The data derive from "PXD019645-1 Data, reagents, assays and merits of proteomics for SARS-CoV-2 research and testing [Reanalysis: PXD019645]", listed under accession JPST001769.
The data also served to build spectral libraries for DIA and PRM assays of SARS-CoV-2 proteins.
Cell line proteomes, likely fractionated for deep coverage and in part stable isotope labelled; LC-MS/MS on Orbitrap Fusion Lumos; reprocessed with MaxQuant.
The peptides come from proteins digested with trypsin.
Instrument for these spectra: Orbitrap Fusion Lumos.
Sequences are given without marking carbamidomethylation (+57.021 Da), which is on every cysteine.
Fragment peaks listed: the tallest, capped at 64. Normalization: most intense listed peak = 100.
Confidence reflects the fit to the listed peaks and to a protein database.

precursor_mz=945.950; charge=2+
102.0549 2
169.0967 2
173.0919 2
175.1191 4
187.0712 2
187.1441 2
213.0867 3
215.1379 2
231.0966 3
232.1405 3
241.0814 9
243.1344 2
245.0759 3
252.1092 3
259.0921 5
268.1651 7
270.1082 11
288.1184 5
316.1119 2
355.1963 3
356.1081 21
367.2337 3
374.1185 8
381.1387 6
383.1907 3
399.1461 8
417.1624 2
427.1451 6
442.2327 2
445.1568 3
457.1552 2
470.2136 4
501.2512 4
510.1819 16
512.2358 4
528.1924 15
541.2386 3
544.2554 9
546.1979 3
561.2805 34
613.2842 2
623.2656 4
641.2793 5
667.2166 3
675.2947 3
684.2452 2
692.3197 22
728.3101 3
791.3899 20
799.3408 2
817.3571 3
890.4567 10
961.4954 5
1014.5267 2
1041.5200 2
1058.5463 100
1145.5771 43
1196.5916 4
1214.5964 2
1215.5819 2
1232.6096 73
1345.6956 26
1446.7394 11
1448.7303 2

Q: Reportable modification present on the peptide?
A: No, none to report.

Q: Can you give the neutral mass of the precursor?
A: 1889.885 Da, from (m/z − 1.00728) × 2.

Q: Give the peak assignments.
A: 175.1191 [y1], 232.1405 [y2], 561.2805 [y5], 692.3197 [y6], 791.3899 [y7], 890.4567 [y8], 961.4954 [y9], 1058.5463 [y10], 1145.5771 [y11], 1232.6096 [y12], 1345.6956 [y13], 1446.7394 [y14], 259.0921 [b2], 374.1185 [b3], 445.1568 [b4], 546.1979 [b5], 544.2554 [y5-NH3], 675.2947 [y6-NH3], 1041.5200 [y10-NH3], 1214.5964 [y12-H2O], 1215.5819 [y12-NH3], 241.0814 [b2-H2O], 356.1081 [b3-H2O], 427.1451 [b4-H2O], 528.1924 [b5-H2O], 641.2793 [b6-H2O], 728.3101 [b7-H2O], 102.0549 [a1], 231.0966 [a2], 417.1624 [a4], 169.0967 [int PA], 173.0919 [int AT], 187.0712 [int DA], 187.1441 [int TL-CO], 215.1379 [int TL], 245.0759 [int ED], 268.1651 [int PAV], 270.1082 [int DAT-H2O], 288.1184 [int DAT], 316.1119 [int EDA], 355.1963 [int SPAV], 367.2337 [int PAVV]

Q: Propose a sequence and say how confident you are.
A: EEDATLSSPAVVMPTMGR
Match probability: 0.99
Could also be: nothing close